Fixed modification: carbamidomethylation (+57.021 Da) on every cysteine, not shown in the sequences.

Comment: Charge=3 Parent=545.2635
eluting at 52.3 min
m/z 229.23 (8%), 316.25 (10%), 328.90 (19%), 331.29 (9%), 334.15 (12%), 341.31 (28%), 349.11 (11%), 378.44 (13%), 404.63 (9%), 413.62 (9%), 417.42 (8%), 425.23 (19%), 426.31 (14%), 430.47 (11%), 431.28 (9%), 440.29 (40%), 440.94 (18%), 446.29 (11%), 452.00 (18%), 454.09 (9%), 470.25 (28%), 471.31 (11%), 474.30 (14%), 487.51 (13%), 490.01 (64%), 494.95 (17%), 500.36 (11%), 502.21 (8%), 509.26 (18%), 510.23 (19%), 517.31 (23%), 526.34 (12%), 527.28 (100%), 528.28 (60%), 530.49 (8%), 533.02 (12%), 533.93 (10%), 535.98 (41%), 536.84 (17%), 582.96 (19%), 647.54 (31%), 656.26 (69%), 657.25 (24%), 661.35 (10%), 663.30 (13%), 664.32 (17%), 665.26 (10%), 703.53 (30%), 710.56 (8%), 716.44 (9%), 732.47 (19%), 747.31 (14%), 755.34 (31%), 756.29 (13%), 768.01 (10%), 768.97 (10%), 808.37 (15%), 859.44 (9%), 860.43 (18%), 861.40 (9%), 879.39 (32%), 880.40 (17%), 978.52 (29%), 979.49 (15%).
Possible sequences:
- VAASGFQFAVWEGQH 99%
Formula: C76H104N20O21
Calculated mass: 1632.7685 Da
Intensity explained: 41%
Bond coverage: 8 of 14
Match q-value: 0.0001
Protein's organism: Chlamydomonas reinhardtii
Measured neutral mass: 1632.769 Da
Residues whose order the peaks leave open: A3-Q7, G13-H15
Peak labels:
  656.26 y5
  490.01 b10^2+
  440.29 b9^2+
  879.39 b9
  647.54 b12^2+
  755.34 y6
  978.52 b10
  470.25 y4
  657.25 y5 isotope
  732.47 y13^2+
  582.96 b11^2+
  880.40 b9 isotope
  808.37 b8
  979.49 b10 isotope
  756.29 y6 isotope
  487.51 y8^2+
  471.31 y4 isotope
  768.01 y14^2+
  661.35 b7
  331.29 b7^2+
  413.62 y7^2+

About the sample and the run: Sample from Chlamydomonas reinhardtii. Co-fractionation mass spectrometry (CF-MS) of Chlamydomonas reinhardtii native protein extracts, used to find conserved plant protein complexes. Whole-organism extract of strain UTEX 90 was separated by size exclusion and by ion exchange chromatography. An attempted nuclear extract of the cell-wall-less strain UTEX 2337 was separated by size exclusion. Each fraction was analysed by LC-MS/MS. Proteins were digested with trypsin. Fragmentation was carried out by CID. Low-resolution MS/MS; allow 0.5 m/z on fragment masses.